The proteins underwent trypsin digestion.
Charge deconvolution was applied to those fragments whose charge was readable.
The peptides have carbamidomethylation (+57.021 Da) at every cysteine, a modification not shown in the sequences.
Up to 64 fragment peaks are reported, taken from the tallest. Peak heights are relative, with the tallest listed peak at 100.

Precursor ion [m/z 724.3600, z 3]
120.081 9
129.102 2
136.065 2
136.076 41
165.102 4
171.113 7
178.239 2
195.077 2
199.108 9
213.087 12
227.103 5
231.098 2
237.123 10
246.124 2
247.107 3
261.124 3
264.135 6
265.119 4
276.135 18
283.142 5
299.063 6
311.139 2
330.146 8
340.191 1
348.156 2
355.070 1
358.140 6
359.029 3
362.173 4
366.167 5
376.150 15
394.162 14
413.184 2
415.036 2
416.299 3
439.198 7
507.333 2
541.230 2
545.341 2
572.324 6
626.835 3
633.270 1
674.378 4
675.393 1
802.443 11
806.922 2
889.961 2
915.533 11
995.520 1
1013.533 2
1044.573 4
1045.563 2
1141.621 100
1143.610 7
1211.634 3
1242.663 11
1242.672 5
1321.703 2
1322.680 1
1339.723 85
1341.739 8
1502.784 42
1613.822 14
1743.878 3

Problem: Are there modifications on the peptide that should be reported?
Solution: Yes, this peptide has acetylation on the N-terminus.

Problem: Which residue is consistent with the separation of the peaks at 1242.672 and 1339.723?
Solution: Between the peaks lies a gap of 97.051, matching proline (P), for which the residue mass is 97.053.

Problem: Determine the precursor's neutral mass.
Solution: Evaluating 3 × (m/z − 1.00728) gives 2170.058 Da.

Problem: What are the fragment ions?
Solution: 416.30 is y3 +LRK, 545.34 is y4 +E, 674.38 is y5 +E, 802.44 is y6 +Q, 915.53 is y7 +L, 1044.57 is y8 +E, 1141.62 is y9 +P, 1242.67 is y10 +T, 1339.72 is y11 +P, 1502.78 is y12 +Y, 231.10 is b2 +[Acetyl]-ST, 394.16 is b3 +Y, 541.23 is b4 +F, 129.10 is y1-18, 1321.70 is y11-18, 1613.82 is y13-17, 806.92 is y13-18^2+, 213.09 is b2-18, 376.15 is b3-18, 366.17 is a3, 171.11 is int(PT-28), 199.11 is int(PT), 227.10 is int(PE), 237.12 is int(TY-28), 247.11 is int(TY-18), 261.12 is int(YP), 265.12 is int(TY), 276.14 is int(FQ), 283.14 is int(YF-28), 311.14 is int(YF), 362.17 is int(YPT), 439.20 is int(YFQ), 120.08 is immonium F, 136.08 is immonium Y

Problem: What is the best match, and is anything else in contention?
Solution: [Acetyl]-STYFQYPTPELQEELRK (prob. 99%)

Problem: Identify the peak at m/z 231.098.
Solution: m/z 231.098, ion b2, the first 2 residues (ST), charge 1+.

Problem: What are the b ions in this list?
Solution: b2, b3 and b4.

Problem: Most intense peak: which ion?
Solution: The ion y9 accounts for m/z 1141.621: the last 9 residues (PELQEELRK), charge 1+.

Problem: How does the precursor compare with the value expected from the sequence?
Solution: Theoretical m/z = 724.3600, thus error = 0.0 ppm.